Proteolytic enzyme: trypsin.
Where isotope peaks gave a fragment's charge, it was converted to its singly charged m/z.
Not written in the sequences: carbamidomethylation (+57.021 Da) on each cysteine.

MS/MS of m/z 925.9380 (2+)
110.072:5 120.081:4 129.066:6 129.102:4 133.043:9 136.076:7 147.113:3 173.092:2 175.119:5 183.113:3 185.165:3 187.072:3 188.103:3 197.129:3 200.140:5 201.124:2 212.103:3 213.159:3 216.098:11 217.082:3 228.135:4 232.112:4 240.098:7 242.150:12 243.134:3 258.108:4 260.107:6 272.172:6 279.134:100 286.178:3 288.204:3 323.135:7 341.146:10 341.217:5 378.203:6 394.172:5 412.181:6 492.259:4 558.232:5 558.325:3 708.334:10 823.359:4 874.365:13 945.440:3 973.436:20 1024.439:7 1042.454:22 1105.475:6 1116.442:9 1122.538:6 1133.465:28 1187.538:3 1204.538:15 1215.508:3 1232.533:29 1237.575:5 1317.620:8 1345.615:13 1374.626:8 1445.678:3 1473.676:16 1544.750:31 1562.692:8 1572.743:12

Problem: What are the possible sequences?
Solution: NTASDRNDVCVIQVPY
Match confidence: 0.99
Could also be: n/a

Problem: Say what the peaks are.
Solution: 133.043 -> imm. C(cam), 136.076 -> imm. Y, 173.092 -> internal-TA, 185.165 -> internal-VI-CO, 188.103 -> a2, 197.129 -> internal-VP, 200.140 -> internal-QV-CO, 213.159 -> internal-VI, 216.098 -> b2, 228.135 -> internal-QV, 232.112 -> internal-VC-CO, 242.150 -> internal-IQ, 260.107 -> internal-VC, 279.134 -> y2, 341.217 -> internal-VIQ, 378.203 -> y3, 558.232 -> b10-H2O++, 874.365 -> b8, 945.440 -> a9, 973.436 -> b9, 1105.475 -> a10, 1116.442 -> b10-NH3, 1133.465 -> b10, 1204.538 -> a11, 1215.508 -> b11-NH3, 1232.533 -> b11, 1317.620 -> a12, 1345.615 -> b12, 1445.678 -> a13, 1473.676 -> b13, 1544.750 -> a14, 1572.743 -> b14

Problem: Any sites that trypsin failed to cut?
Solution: 1 missed: after R6.

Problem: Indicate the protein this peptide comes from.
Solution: SFRICE_015948 (LOC118269642, A0A2H1WAH8, Spodoptera frugiperda), residues 102 to 117.

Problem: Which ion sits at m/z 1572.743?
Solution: For m/z 1572.743, the assignment is b14: the first 14 residues (NTASDRNDVCVIQV), charge 1+.